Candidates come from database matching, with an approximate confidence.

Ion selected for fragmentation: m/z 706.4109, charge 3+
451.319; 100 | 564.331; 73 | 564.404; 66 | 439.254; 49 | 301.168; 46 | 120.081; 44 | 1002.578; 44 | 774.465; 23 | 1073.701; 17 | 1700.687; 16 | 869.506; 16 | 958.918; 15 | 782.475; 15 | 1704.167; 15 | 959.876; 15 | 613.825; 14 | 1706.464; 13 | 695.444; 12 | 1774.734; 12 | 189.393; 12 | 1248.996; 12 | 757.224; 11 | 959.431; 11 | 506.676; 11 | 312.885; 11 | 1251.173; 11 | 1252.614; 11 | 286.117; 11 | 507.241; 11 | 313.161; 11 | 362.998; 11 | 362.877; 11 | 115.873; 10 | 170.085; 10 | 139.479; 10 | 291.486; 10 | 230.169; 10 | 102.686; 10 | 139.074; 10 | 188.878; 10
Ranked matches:
1. (tmtpro)-STAPLLDVFSSMLK(tmtpro), probability 99%
Modified residues: a TMTpro tag on the N-terminus and a TMTpro tag on K14 | Formula: C84[13C]14H163N17[15N]4O27S | Mass error: +0.5 ppm | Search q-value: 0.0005 | Source protein: Death-inducer obliterator 1 (DIDO1, Q9BTC0) | Protein positions: 825-838 | Taxon: Homo sapiens | Observed mass: 2116.211 Da | Stretches of unproven order: S1-A3, P4-L5, L6-D7, V8-F9
Assignments:
120.081 imm(F)
439.254 internal PLLD
451.319 y1
564.331 b3
564.404 y2
695.444 y3
774.465 b5
782.475 y4
869.506 y5
1002.578 b7

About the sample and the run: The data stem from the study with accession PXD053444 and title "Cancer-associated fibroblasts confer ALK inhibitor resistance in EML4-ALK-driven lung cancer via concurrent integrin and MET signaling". Organism: Homo sapiens. Conditions of this sample: run type: fraction series; extract: whole proteome (no phospho-enrichment); tmt channels: vehicle (DMSO) or ALK inhibitor (AL1), monoculture or coculture with fibroblasts, 4 replicates each; fraction: 11. Proteins were proteolysed with trypsin. Measured on Q Exactive (HCD).